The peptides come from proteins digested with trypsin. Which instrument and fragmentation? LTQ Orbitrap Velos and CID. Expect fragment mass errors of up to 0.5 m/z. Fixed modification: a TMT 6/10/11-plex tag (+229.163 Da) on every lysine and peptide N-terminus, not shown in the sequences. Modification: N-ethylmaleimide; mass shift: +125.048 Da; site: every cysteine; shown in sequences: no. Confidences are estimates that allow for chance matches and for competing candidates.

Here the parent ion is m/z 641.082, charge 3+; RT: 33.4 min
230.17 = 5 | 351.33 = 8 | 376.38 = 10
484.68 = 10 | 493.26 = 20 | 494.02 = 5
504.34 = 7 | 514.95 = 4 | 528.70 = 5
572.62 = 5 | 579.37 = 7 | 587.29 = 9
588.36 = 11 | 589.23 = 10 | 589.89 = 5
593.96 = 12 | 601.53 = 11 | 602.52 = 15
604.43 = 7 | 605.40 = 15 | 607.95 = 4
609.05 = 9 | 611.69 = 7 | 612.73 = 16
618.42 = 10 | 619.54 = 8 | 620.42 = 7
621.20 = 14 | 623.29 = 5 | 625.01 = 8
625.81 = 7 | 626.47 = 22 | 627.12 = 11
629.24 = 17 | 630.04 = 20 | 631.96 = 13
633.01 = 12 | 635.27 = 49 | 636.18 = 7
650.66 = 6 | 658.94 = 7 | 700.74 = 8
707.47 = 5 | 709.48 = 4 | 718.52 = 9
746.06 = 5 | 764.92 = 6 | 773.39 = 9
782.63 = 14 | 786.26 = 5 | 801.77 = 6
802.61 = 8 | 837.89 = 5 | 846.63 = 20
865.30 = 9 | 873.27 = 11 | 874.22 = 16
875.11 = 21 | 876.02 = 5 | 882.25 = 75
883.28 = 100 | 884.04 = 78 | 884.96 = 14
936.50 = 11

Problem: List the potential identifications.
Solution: KRLEAFLTQK
Estimated confidence: high, 99%

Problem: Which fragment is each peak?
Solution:
376.38	y1
493.26	b4^2
504.34	y2
587.29	b1 or y3-H2O
588.36	y3-NH3
589.89	y8^2
602.52	b6^2
605.40	y3
635.27	precursor-H2O^3
709.48	b8^2
718.52	y4
773.39	b9^2
936.50	y6